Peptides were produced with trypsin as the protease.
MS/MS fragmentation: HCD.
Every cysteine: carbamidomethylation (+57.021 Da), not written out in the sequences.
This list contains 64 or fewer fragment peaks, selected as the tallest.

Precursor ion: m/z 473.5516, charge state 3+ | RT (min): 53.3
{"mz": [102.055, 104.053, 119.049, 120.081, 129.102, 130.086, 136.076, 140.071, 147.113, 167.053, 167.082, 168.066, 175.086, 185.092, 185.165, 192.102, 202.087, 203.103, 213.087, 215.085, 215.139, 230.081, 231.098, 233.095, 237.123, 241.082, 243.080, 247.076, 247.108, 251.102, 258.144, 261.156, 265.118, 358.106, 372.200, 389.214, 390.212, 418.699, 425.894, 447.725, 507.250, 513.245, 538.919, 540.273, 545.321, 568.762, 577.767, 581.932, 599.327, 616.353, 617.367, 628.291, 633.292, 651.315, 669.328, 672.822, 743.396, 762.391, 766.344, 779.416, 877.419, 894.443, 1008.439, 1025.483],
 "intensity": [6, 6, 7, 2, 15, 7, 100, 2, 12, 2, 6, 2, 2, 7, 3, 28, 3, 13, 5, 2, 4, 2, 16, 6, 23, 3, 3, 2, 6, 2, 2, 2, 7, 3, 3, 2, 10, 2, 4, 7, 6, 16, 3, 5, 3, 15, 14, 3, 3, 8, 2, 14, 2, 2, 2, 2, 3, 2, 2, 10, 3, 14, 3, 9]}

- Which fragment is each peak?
  147.113 = y1 +K, 261.156 = y2 +N, 389.214 = y4 +AG, 545.321 = y5 +R, 616.353 = y6 +A, 779.416 = y7 +Y, 390.212 = y7^2, 894.443 = y8 +D, 447.725 = y8^2, 1025.483 = y9 +M, 513.245 = y9^2, 577.767 = y10^2 +E, 628.291 = y11^2 +T, 265.118 = b2 +YT, 129.102 = y1-H2O, 130.086 = y1-NH3, 599.327 = y6-NH3, 762.391 = y7-NH3, 877.419 = y8-NH3, 568.762 = y10-H2O^2, 247.108 = b2-H2O, 237.123 = a2, 203.103 = int(TE-CO), 213.087 = int(TE-H2O), 231.098 = int(TE), 247.076 = int(MD), 102.055 = immonium E, 104.053 = immonium M, 136.076 = immonium Y

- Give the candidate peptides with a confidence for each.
  YTEMDYARAGNK - 0.99